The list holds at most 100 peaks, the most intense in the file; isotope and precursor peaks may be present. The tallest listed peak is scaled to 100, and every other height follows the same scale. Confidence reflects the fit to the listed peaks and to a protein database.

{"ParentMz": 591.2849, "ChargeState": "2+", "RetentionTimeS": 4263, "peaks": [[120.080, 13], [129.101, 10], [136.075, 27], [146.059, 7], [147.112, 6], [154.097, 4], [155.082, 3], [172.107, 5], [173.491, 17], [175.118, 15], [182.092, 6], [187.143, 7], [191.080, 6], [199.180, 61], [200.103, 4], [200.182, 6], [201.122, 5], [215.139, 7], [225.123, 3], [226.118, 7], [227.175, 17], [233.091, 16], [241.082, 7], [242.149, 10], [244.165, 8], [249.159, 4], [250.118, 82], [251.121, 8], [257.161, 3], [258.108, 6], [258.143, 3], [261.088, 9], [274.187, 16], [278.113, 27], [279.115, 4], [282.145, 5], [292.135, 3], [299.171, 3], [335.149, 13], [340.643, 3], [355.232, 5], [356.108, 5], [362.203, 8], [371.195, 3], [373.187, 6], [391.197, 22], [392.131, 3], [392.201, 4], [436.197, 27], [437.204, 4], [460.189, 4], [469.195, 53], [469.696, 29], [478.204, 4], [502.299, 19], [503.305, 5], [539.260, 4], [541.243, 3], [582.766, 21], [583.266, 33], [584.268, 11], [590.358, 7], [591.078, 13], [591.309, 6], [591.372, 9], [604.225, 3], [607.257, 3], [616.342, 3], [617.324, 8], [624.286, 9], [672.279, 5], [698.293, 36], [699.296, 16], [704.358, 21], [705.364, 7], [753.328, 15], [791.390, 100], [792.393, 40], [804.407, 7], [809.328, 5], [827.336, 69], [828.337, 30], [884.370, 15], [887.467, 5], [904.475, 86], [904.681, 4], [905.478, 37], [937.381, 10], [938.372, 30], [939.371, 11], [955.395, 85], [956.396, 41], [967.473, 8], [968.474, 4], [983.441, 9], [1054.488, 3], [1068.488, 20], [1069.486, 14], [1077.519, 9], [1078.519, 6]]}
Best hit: ILQEDFTC(+57.02)R 99%
Calculated mass: 1180.5547 Da; Cleavages seen: 8 of 8; Source protein: Prolow-density lipoprotein receptor-related protein 1 (Lrp1, Q91ZX7); Protein positions: 2511-2519; Neutral mass: 1180.555 Da; Residues the ladder does not order: none
Matched peaks: y(1) (175.118), y(2) (335.149), y(3) (436.197), y(4) (583.266), y(4)^2 (292.135), y(5) (698.293), y(6) (827.336), y(7) (955.395), y(7)^2 (478.204), y(8) (1068.488), b(2) (227.175), b(3) (355.232), y(5)-H2O^2 (340.643), y(6)-H2O (809.328), y(7)-H2O (937.381), y(7)-NH3 (938.372), y(7)-H2O^2 (469.195), a(2) (199.180), p-NH3^2 (582.766), int. LQ (242.149), int. QE (258.108), int. LQE (371.195), F immonium (120.080), a(2) iso1 (200.182), y(3) iso1 (437.204), y(7)-H2O^2 iso1 (469.696), y(4) iso1 (584.268), y(5) iso1 (699.296), y(6) iso1 (828.337), y(7)-NH3 iso1 (939.371), y(7) iso1 (956.396), y(8) iso1 (1069.486)
Apparently also in the isolation window: NYLSSDVEVR [z=2] - y(2) (274.187), b(2) (278.113), b(3) (391.197), y(4) (502.299), y(5) (617.324), y(6) (704.358), y(7) (791.390), y(8) (904.475)

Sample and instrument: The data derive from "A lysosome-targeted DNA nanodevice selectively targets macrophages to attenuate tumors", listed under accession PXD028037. Taxonomy: Mus musculus. Proteins were subjected to digestion with trypsin. Which instrument and fragmentation? Orbitrap Fusion Lumos and HCD.